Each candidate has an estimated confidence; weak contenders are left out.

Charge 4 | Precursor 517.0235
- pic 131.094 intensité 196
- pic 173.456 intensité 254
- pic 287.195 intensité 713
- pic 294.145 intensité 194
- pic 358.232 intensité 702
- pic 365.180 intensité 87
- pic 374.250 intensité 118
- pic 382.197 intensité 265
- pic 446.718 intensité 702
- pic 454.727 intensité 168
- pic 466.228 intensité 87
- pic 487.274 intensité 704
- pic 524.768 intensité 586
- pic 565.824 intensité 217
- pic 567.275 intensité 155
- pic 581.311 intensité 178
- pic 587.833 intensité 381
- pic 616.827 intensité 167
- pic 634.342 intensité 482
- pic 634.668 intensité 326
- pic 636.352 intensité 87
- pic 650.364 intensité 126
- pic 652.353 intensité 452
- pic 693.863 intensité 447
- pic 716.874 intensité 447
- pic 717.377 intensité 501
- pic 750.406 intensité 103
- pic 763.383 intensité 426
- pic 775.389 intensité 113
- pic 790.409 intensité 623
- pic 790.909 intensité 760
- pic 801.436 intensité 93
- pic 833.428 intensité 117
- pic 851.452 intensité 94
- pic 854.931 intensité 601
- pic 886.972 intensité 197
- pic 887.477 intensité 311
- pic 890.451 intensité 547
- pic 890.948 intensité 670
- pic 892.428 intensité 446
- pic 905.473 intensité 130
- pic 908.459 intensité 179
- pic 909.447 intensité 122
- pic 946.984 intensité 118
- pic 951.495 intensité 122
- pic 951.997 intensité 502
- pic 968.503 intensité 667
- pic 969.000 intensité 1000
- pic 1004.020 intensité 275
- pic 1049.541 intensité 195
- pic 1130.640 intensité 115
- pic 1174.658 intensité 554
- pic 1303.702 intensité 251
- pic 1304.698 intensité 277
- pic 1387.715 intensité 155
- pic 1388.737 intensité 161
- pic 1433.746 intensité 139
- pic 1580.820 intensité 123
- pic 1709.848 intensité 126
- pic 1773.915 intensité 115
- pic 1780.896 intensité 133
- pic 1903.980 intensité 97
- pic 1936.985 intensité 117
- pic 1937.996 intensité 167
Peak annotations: 374.250: y3 +ARK; 650.364: y5 +FE; 131.094: z1 +K; 287.195: z2 +R; 358.232: z3 +A; 487.274: z4 +E; 634.342: z5 +F; 763.383: z6 +E; 382.197: z6++; 892.428: z7 +E; 446.718: z7++; 524.768: z8++ +R; 581.311: z9++ +L; 616.827: z10++ +A; 693.863: z12++ +GP; 750.406: z13++ +L; 851.452: z15++ +TT; 886.972: z16++ +A; 951.495: z17++ +E; 634.668: z17+++; 294.145: c2 +FE; 365.180: c3 +A; 466.228: c4 +T; 567.275: c5 +T; 905.473: c9; 1174.658: c11 +LR; 587.833: c11++; 1303.702: c12 +E; 652.353: c12++; 716.874: c13++ +E; 790.409: c14++ +F; 854.931: c15++ +E; 890.451: c16++ +A; 968.503: c17++ +R; 1049.541: z8+H; 833.428: c8-H; 717.377: c13++ isotope; 790.909: c14++ isotope; 887.477: z16++ isotope; 890.948: c16++ isotope; 969.000: c17++ isotope; 1304.698: c12 isotope
Possible peptides:
1. FEATTLGPALREEFEARK (prob. 99%)
Mods: none | Molecular formula: C92H145N25O29 | Precursor mass error: +0.4 ppm | Bond coverage: 16 of 17 | Protein: Ras GTPase-activating-like protein IQGAP2 (Iqgap2, Q3UQ44) | Position in protein: 667-684 | Species: Mus musculus | Order not fixed by the main ion series: G7-P8

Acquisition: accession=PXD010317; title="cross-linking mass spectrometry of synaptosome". The sample was taken from Mus musculus. Sample conditions: run type: fraction series; strain: C57BL/6; material: hippocampus; extract: synaptosome fraction; treatment: DSSO cross-linking; fraction: SCX fraction 18. Proteolysis: trypsin. How were the spectra acquired? On LTQ Orbitrap Elite, using ETD.